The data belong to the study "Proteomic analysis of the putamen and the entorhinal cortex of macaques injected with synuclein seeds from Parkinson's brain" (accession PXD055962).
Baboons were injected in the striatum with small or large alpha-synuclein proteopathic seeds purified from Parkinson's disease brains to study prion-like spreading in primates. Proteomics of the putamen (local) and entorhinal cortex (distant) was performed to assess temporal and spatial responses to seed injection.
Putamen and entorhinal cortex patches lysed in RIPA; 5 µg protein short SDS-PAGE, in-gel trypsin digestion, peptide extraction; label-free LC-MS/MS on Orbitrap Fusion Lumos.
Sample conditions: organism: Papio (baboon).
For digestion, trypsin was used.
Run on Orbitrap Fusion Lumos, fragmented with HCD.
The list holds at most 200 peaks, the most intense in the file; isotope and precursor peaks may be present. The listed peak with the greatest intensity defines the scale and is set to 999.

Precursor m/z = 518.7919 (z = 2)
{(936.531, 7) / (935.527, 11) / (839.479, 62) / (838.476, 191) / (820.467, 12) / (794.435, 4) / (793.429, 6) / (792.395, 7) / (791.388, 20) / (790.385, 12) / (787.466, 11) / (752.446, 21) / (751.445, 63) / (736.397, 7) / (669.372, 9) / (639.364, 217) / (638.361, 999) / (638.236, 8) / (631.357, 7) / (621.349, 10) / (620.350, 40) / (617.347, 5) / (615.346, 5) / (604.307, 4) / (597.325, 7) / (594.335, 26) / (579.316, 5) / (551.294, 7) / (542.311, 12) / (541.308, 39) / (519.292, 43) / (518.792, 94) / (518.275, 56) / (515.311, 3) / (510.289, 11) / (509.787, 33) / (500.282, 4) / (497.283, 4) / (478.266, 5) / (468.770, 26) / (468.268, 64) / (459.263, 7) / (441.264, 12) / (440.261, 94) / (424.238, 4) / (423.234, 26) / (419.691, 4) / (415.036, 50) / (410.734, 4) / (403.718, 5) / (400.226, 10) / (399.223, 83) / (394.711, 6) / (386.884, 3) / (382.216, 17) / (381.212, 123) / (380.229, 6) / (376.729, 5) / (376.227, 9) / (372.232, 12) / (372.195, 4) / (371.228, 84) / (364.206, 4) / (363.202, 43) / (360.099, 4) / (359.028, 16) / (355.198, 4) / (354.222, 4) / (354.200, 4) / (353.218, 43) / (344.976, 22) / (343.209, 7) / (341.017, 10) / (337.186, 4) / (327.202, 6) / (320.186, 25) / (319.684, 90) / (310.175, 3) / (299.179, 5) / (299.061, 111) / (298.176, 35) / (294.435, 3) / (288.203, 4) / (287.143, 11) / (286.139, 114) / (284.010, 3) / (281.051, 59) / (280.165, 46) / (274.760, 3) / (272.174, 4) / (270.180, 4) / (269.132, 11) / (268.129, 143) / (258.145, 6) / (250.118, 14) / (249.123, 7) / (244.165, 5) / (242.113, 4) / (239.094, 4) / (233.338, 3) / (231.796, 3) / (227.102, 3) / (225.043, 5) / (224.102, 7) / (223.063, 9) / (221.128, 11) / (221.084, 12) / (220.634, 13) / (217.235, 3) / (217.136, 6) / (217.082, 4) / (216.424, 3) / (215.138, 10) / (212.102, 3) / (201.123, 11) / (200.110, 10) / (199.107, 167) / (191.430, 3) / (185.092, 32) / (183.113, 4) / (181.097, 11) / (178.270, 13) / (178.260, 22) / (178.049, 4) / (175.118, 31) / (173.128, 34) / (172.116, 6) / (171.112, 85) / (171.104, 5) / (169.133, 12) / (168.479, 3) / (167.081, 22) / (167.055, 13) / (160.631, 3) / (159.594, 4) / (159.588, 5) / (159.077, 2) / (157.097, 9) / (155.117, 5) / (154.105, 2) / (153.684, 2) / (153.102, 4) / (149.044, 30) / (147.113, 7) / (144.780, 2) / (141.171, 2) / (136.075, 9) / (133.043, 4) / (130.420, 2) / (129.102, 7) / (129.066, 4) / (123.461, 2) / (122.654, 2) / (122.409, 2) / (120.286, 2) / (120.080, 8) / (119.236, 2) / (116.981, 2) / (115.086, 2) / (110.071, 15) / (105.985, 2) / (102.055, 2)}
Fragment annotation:
mz,ion
175.118,y1+ +R
343.209,y3+ +PA
440.261,y4+ +P
541.308,y5+ +T
638.361,y6+ +P
319.684,y6++
751.445,y7+ +L
376.227,y7++
838.476,y8+ +S
935.527,y9+ +P
468.268,y9++
199.107,b2+ +TP
286.139,b3+ +S
399.223,b4+ +L
597.325,b6+ +PT
423.234,y4-NH3+
620.350,y6-H2O+
820.467,y8-H2O+
410.734,y8-H2O++
459.263,y9-H2O++
181.097,b2-H2O+
268.129,b3-H2O+
381.212,b4-H2O+
478.266,b5-H2O+
579.316,b6-H2O+
171.112,a2+
258.145,a3+
371.228,a4+
509.787,prec-H2O++
518.792,prec++
157.097,internal-PS-CO
167.081,internal-PS-H2O
173.128,internal-SL-CO
183.113,internal-SL-H2O
185.092,internal-PS
201.123,internal-SL
280.165,internal-PSL-H2O
298.176,internal-PSL
172.116,a2+ 13C
200.110,b2+ 13C
269.132,b3-H2O+ 13C
287.143,b3+ 13C
299.179,internal-PSL 13C
320.186,y6++ 13C
372.232,a4+ 13C
376.729,y7++ 13C
382.216,b4-H2O+ 13C
400.226,b4+ 13C
424.238,y4-NH3+ 13C
441.264,y4+ 13C
468.770,y9++ 13C
510.289,prec-H2O++ 13C
519.292,prec++ 13C
542.311,y5+ 13C
621.349,y6-H2O+ 13C
639.364,y6+ 13C
752.446,y7+ 13C
839.479,y8+ 13C
936.531,y9+ 13C
Proposed sequence: TPSLPTPPAR
Posterior probability: 99%
Alternatives: n/a
Modified residues: none
Formula: C46H77N13O14
Calculated mass: 1035.5713 Da
Matched intensity: 77%
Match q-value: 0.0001
From protein: Microtubule-associated protein (MAPT, A0A096P681)